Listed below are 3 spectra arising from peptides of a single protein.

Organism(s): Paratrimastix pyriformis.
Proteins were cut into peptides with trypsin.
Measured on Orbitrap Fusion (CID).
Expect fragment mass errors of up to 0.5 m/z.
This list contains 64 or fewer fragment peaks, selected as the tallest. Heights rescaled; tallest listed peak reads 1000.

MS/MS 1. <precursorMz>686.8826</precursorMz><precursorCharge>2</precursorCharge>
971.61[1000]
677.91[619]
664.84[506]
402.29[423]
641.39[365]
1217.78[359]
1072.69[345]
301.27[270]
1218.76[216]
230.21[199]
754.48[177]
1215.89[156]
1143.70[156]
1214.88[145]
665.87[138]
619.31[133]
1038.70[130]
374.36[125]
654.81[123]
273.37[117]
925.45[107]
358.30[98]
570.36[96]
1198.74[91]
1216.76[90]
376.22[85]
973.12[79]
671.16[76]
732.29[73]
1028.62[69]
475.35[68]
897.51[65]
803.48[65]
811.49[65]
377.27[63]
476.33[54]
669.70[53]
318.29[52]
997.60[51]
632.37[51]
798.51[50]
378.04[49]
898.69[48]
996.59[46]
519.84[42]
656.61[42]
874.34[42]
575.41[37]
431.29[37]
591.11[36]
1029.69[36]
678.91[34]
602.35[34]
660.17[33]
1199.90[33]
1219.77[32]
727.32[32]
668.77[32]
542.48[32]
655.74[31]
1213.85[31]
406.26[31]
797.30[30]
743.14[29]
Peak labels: 619.31 = y5, 803.48 = y7, 971.61 = y9, 1072.69 = y10, 301.27 = b1, 402.29 = b2, 570.36 = b4, 641.39 = b5, 754.48 = b6, 811.49 = b7, 925.45 = b8, 1038.70 = b9, 1198.74 = b10, 431.29 = y3-NH3, 602.35 = y5-NH3, 273.37 = a1, 374.36 = a2, 542.48 = a4, 677.91 = prec-H2O++, 1199.90 = b10 13C
Call: [TMT6plex]-ATPAALGNLC[Carbamidomethyl]R
Probability: 99%

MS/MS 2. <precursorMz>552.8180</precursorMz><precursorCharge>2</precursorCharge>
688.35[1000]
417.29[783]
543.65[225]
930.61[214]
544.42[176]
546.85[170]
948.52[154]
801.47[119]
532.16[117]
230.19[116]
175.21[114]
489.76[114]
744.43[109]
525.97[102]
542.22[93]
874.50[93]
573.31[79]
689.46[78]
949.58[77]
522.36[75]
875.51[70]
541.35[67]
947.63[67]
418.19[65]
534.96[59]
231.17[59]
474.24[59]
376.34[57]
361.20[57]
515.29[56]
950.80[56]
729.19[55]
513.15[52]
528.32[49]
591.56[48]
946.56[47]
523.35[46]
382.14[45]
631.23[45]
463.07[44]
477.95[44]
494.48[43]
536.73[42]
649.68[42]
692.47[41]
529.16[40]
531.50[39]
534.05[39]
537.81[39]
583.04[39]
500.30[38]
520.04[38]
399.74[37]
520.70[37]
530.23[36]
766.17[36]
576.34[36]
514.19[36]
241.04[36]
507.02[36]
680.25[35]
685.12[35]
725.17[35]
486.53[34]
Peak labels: 175.21 = y1, 417.29 = y3, 532.16 = y4, 631.23 = y5, 744.43 = y6, 361.20 = b1, 474.24 = b2, 573.31 = b3, 688.35 = b4, 801.47 = b5, 930.61 = b6, 515.29 = y4-NH3, 543.65 = prec-H2O++, 418.19 = y3 13C, 689.46 = b4 13C
Call: [TMT6plex]-MLVDLER
Probability: 99%

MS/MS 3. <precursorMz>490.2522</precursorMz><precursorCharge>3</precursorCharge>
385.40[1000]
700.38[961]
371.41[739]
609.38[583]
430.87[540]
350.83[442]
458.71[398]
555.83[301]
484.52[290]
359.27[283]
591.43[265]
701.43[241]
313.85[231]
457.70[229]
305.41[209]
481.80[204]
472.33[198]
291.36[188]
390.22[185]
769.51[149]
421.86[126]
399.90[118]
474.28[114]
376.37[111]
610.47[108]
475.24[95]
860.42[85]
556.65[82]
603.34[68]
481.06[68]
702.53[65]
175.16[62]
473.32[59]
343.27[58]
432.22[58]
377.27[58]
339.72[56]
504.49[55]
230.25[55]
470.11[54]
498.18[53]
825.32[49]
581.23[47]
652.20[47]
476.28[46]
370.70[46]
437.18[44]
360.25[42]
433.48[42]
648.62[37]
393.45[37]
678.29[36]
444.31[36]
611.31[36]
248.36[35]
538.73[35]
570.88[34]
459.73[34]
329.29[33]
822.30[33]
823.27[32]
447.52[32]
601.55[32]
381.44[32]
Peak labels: 175.16 = y1, 474.28 = y4, 603.34 = y5, 700.38 = y6, 350.83 = y6++, 860.42 = y7, 430.87 = y7++, 472.33 = b2, 609.38 = b3, 305.41 = b3++, 769.51 = b4, 385.40 = b4++, 421.86 = y7-H2O++, 444.31 = a2, 359.27 = y3 or b1, 555.83 = y9++ or b7++, 591.43 = b8++ or b3-H2O, 484.52 = prec-H2O+++, 473.32 = b2 13C, 610.47 = b3 13C, 701.43 = y6 13C
Call: [TMT6plex]-ELHC[Carbamidomethyl]PEDALR
Probability: 99%

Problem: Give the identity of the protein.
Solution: Non-SMC condensin II complex subunit D3 L homeolog (PAPYR_733, A0ABQ8V0W3).